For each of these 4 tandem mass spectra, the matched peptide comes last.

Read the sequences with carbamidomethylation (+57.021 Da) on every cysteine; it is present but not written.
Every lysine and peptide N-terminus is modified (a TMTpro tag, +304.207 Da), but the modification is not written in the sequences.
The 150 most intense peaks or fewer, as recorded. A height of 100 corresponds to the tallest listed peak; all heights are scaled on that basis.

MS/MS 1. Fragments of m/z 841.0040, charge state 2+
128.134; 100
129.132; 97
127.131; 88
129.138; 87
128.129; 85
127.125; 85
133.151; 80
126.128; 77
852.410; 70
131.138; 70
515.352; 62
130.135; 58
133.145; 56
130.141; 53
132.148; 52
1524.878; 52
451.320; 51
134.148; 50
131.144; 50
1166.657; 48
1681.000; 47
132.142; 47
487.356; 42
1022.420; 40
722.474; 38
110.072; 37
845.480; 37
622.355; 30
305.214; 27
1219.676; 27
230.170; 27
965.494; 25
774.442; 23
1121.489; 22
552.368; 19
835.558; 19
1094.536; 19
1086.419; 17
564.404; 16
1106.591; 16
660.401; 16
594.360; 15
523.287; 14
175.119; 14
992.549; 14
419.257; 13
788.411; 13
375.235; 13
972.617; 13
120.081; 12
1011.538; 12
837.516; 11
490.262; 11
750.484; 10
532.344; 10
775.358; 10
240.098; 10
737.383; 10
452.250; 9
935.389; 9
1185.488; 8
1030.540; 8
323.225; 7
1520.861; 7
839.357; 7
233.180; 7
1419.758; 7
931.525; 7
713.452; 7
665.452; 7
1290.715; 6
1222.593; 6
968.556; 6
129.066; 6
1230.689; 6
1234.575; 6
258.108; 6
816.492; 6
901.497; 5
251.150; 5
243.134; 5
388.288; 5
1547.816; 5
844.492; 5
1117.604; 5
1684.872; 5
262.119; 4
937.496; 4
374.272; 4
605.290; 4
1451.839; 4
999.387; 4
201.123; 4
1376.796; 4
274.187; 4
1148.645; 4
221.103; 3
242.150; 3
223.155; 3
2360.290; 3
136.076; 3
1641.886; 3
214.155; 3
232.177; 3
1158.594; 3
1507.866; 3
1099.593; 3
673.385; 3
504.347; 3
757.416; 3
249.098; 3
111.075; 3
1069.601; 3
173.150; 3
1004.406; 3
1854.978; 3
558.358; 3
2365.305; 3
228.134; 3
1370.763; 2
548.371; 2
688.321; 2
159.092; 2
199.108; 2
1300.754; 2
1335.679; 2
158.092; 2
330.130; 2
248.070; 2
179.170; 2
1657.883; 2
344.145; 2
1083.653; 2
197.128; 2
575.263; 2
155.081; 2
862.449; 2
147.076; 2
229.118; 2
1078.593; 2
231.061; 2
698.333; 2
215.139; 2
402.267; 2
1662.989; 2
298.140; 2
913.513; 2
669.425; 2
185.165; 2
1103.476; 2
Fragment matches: y1+ (451.32); y2+ (564.40); y3+ (750.48); y4+ (837.52); y4++ (419.26); y5+ (968.56); y6+ (1069.60); y7+ (1166.66); b1+ (402.27); b2+ (515.35); b4+ (713.45); b5+ (844.49); b6+ (931.53); b7+ (1117.60); b8+ (1230.69); y7-H2O+ (1148.65); b6-H2O+ (913.51); b7-H2O+ (1099.59); a1+ (374.27); a2+ (487.36); a5+ (816.49); precursor+ (1681.00); immonium W (159.09); whole tag (305.21); tag reporter (126.13); tag reporter (127.13); tag reporter (127.13); tag reporter (128.13); tag reporter (128.13); tag reporter (129.13); tag reporter (129.14); tag reporter (130.14); tag reporter (130.14); tag reporter (131.14); tag reporter (131.14); tag reporter (132.14); tag reporter (132.15); tag reporter (133.15); tag reporter (133.15); tag reporter (134.15)
Peptide: PIPTMSWLK
Probability correct: 99%
Mods: only the fixed ones
Molecular formula: C67[13C]14H131N13[15N]4O18S
Cleavages seen: 8 of 8

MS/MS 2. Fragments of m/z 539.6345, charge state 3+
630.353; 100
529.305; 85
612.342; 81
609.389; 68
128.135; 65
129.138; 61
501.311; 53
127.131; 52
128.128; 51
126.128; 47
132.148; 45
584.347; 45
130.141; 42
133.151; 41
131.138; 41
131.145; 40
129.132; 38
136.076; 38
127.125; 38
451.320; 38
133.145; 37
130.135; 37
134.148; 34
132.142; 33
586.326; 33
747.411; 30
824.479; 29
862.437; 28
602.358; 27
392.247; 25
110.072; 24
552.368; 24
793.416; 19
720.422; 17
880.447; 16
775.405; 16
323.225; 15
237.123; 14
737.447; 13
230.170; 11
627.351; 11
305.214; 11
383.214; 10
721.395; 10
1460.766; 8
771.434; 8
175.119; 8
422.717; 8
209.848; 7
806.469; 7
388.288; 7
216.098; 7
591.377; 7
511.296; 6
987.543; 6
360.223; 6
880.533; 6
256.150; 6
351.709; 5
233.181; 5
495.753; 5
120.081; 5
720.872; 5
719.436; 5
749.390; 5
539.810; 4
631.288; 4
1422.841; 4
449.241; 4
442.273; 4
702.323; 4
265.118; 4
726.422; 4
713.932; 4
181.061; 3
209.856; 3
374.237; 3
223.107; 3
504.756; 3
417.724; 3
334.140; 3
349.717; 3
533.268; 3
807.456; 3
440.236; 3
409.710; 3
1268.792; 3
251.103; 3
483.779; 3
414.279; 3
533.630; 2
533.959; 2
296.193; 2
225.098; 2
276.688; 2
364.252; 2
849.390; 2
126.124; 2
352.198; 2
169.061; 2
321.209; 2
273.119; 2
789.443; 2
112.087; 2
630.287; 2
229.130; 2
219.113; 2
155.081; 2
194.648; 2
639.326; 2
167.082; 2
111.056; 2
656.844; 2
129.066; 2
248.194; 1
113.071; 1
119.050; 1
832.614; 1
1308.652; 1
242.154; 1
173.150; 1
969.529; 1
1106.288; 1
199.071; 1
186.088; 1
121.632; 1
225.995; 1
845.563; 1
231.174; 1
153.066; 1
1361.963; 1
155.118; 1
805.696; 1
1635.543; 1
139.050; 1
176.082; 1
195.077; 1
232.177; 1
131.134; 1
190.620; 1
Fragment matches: y1+ (451.32); y2+ (552.37); y2++ (276.69); y3+ (609.39); y4+ (737.45); y5+ (824.48); y6+ (987.54); b1+ (392.25); b2+ (529.31); b3+ (630.35); b4+ (793.42); b5+ (880.45); b6++ (504.76); b7++ (533.27); y3-H2O+ (591.38); y3-H2O++ (296.19); y4-H2O+ (719.44); y4-NH3+ (720.42); y4-H2O++ (360.22); y5-H2O+ (806.47); y5-NH3+ (807.46); y6-H2O+ (969.53); b2-H2O+ (511.30); b2-H2O++ (256.15); b3-H2O+ (612.34); b4-H2O+ (775.41); b5-H2O+ (862.44); b6-H2O++ (495.75); a1+ (364.25); a2+ (501.31); a3+ (602.36); precursor-H2O+++ (533.63); int(QG) (186.09); int(SQ) (216.10); int(YS-CO) (223.11); int(TY-CO) (237.12); int(YS) (251.10); int(TY) (265.12); int(SQG) (273.12); immonium H (110.07); immonium Y (136.08); whole tag (305.21); tag reporter (126.12); tag reporter (126.13); tag reporter (127.13); tag reporter (127.13); tag reporter (128.13); tag reporter (128.14); tag reporter (129.13); tag reporter (129.14); tag reporter (130.14); tag reporter (130.14); tag reporter (131.13); tag reporter (131.14); tag reporter (131.15); tag reporter (132.14); tag reporter (132.15); tag reporter (133.15); tag reporter (133.15); tag reporter (134.15); precursor-H2O+++ iso1 (533.96)
Peptide: SHTYSQGTK
Probability correct: 99%
Mods: only the fixed ones
Molecular formula: C58[13C]14H115N15[15N]4O22
Cleavages seen: 8 of 8

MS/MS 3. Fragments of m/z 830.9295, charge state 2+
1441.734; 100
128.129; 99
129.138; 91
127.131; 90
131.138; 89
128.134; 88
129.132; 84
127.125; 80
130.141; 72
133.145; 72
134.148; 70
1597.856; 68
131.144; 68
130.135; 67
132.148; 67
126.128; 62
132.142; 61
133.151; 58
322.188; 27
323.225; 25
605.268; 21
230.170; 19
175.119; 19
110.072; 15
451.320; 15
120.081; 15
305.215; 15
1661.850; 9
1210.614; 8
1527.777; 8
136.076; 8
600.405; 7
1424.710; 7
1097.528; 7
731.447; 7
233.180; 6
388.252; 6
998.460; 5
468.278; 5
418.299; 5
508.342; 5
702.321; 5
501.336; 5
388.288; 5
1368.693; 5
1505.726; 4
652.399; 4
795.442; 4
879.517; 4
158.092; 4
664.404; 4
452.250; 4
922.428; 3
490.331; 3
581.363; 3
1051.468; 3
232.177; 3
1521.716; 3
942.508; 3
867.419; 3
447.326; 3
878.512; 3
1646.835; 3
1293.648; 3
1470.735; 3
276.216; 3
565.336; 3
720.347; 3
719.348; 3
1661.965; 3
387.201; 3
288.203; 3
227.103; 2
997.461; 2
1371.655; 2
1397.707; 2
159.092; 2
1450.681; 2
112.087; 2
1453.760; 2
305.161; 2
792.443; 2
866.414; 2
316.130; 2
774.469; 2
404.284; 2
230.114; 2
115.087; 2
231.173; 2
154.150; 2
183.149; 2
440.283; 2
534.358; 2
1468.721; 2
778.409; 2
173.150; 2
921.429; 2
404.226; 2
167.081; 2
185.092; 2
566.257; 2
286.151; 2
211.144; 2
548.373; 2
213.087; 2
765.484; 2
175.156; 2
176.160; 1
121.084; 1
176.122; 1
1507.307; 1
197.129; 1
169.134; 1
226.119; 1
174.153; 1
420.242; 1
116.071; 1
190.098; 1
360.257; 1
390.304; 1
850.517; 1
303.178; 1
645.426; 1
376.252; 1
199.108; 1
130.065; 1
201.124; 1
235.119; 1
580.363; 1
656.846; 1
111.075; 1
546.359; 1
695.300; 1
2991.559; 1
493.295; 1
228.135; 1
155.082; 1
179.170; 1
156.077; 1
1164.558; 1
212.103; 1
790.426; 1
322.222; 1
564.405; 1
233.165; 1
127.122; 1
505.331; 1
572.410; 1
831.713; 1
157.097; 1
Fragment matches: y1+ (175.12); y2+ (303.18); y3+ (404.23); y5+ (719.35); y6+ (866.41); y7+ (997.46); b1+ (452.25); b2+ (565.34); b3+ (664.40); b4+ (795.44); b5+ (942.51); y1-NH3+ (158.09); y2-NH3+ (286.15); y3-NH3+ (387.20); y4-NH3+ (605.27); y5-NH3+ (702.32); b2-CH4SO+ (501.34); b3-CH4SO+ (600.41); b4-CH4SO+ (731.45); b5-CH4SO+ (878.51); b9-H2O+ (1468.72); immonium R-NH3 (112.09); immonium F (120.08); immonium W (159.09); whole tag (305.22); tag reporter (126.13); tag reporter (127.12); tag reporter (127.13); tag reporter (127.13); tag reporter (128.13); tag reporter (128.13); tag reporter (129.13); tag reporter (129.14); tag reporter (130.14); tag reporter (130.14); tag reporter (131.14); tag reporter (131.14); tag reporter (132.14); tag reporter (132.15); tag reporter (133.15); tag reporter (133.15); tag reporter (134.15); immonium F iso1 (121.08); y1+ iso1 (176.12)
Peptide: M(+15.99)LVMFPW(+31.99)TQR
Probability correct: 90%
Mods: oxidation on M1 and dioxidation on W7
Molecular formula: C69[13C]7H118N16[15N]2O19S2
Cleavages seen: 8 of 9

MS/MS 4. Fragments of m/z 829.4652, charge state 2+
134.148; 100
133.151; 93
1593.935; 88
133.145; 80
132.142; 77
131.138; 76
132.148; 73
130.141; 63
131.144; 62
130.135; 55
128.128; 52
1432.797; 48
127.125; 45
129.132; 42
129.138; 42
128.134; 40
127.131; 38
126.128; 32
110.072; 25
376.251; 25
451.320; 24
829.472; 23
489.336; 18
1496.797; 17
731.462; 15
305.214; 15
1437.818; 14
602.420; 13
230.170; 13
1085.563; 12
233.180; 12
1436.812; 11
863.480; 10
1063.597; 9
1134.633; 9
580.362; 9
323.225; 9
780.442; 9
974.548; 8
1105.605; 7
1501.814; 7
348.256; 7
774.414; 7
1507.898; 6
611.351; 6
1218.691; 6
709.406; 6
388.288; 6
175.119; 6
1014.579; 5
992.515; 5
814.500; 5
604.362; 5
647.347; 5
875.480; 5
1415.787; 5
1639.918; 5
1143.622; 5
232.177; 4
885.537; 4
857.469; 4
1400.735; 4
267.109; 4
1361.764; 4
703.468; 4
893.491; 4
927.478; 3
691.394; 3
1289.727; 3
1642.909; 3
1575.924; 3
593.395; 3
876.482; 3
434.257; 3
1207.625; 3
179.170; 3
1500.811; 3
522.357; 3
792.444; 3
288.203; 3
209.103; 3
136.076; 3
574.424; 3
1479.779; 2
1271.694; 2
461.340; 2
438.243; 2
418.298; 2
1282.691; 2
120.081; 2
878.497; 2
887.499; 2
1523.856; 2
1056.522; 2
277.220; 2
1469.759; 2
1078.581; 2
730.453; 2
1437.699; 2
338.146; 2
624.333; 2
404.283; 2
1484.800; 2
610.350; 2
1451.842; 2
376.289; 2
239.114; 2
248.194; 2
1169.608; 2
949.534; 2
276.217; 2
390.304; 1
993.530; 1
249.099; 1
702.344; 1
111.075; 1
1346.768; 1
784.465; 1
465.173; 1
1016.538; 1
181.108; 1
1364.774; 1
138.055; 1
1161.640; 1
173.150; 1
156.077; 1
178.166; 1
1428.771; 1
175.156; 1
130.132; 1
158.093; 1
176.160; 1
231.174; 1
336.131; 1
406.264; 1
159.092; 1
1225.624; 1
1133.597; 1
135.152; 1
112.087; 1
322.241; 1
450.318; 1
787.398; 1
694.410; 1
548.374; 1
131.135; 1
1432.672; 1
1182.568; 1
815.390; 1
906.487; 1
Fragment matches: y1+ (451.32); y2+ (580.36); y3+ (709.41); y4+ (780.44); y5+ (927.48); y6+ (1056.52); y7+ (1169.61); y8+ (1282.69); b1+ (376.25); b2+ (489.34); b3+ (602.42); b4+ (731.46); b5+ (878.50); b6+ (949.53); b7+ (1078.58); b8+ (1207.63); y3-H2O+ (691.39); y5-CH4SO+ (863.48); y7-CH4SO+ (1105.61); y8-CH4SO+ (1218.69); b5-CH4SO+ (814.50); b6-CH4SO+ (885.54); b7-CH4SO+ (1014.58); b8-CH4SO+ (1143.62); a1+ (348.26); a2+ (461.34); a3+ (574.42); a4+ (703.47); precursor++ (829.47); whole tag (305.21); tag reporter (126.13); tag reporter (127.13); tag reporter (127.13); tag reporter (128.13); tag reporter (128.13); tag reporter (129.13); tag reporter (129.14); tag reporter (130.13); tag reporter (130.14); tag reporter (130.14); tag reporter (131.14); tag reporter (131.14); tag reporter (131.14); tag reporter (132.14); tag reporter (132.15); tag reporter (133.15); tag reporter (133.15); tag reporter (134.15); tag reporter (135.15)
Peptide: ALLEM(+15.99)AEEK
Probability correct: 90%
Mods: oxidation on M5
Molecular formula: C60[13C]14H126N12[15N]4O23S
Cleavages seen: 8 of 8

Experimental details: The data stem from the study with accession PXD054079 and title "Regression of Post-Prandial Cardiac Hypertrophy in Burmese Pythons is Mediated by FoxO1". Taxonomy: Python bivittatus. Proteins were proteolysed with trypsin. Spectra from Q Exactive HF-X. The peak lists were processed by MaxQuant, which moves fragments of known charge to their 1+ m/z.